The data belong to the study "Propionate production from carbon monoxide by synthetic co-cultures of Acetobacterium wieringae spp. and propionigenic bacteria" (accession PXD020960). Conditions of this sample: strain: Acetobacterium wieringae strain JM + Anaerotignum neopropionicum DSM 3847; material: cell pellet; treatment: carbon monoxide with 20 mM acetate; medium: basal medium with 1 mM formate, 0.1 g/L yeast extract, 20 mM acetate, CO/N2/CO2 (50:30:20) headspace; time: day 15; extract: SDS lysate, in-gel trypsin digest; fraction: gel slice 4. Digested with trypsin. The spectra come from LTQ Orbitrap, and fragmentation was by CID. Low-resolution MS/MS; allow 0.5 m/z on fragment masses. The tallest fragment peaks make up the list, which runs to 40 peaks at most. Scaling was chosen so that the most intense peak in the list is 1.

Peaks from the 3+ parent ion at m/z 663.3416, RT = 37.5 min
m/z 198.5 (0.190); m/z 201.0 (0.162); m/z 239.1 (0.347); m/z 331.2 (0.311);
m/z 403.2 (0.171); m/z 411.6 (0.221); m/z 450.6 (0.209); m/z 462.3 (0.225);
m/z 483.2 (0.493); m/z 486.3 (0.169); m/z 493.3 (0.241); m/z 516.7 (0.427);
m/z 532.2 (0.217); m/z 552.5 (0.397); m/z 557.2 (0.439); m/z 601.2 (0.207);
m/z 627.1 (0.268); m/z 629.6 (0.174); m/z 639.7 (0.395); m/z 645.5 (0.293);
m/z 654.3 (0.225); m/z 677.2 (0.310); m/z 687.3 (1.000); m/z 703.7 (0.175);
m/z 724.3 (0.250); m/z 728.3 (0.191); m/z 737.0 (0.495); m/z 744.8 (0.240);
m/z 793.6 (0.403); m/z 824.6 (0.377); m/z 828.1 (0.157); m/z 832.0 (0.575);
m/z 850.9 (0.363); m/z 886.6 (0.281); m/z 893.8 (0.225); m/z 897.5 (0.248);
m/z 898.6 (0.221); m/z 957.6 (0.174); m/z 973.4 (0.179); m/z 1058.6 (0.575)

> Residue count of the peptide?
The peptide has 18 residues.

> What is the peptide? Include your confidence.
{"AAEMLEKDGIDAEVIDLR": 0.99}

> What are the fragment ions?
403.2 (b4 or y3); 516.7 (y4); 645.5 (b6); 687.3 (b13^2); 728.3 (b14-H2O^2 or y13-H2O^2); 737.0 (b14^2 or y13^2); 744.8 (y6); 793.6 (b15^2 or y14^2)

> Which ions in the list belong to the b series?
b6 and b13.

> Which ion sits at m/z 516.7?
The m/z 516.7 peak is y4, meaning the last 4 residues (IDLR), charge 1+.

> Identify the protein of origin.
Alpha-ketoacid dehydrogenase subunit beta (FXB42_07615, A0A5D0WNH7, Acetobacterium wieringae), residues 219 to 236.

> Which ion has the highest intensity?
m/z: 687.3 | Ion: b13^2 | Description: the first 13 residues (AAEMLEKDGIDAE), charge 2+